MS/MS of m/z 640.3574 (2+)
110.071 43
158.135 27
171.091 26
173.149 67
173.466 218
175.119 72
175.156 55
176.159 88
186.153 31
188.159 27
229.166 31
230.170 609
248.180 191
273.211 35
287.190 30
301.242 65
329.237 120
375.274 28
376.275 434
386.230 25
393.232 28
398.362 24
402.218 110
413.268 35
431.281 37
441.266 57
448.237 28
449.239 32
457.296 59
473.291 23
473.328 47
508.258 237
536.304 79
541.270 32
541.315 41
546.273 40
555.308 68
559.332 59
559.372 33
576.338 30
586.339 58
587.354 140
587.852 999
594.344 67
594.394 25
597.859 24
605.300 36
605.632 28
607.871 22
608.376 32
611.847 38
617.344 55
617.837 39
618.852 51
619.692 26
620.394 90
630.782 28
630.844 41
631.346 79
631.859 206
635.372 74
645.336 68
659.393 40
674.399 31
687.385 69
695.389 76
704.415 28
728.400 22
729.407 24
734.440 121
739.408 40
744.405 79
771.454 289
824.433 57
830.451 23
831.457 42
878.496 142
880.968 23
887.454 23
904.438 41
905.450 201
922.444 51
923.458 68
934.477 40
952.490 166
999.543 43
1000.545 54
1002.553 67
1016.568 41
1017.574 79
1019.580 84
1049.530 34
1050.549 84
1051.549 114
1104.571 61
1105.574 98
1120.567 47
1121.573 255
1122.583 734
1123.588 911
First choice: [TMT6plex]-GDGSVVC[Carbamidomethyl]K[TMT6plex]
P(correct): 90%
PTMs: a TMT 6/10/11-plex tag on the N-terminus, carbamidomethylation on C7 and a TMT 6/10/11-plex tag on K8 | Share of listed intensity explained: 20% | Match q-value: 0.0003 | Measured neutral mass: 1278.700 Da | Order taken from the database: G3-S4
Peak identities:
376.275,y1
536.304,y2
635.372,y3
734.440,y4
878.496,y6
287.190,b1
402.218,b2
546.273,b4
645.336,b5
744.405,b6
904.438,b7
617.344,a5
631.346,prec-H2O 2+
230.170,intact tag

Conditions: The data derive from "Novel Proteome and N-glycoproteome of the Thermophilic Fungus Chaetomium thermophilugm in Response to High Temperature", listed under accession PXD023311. Biological source: Thermochaetoides thermophila. Sample conditions: strain: CGMCC 3.17990; material: mycelium; medium: CCM medium; time: 3 days growth; temperature: 30, 50 and 55 °C mixed in one TMT set; fraction: 17. Digestion enzyme: trypsin. Instrument: Q Exactive Plus (fragmentation by HCD).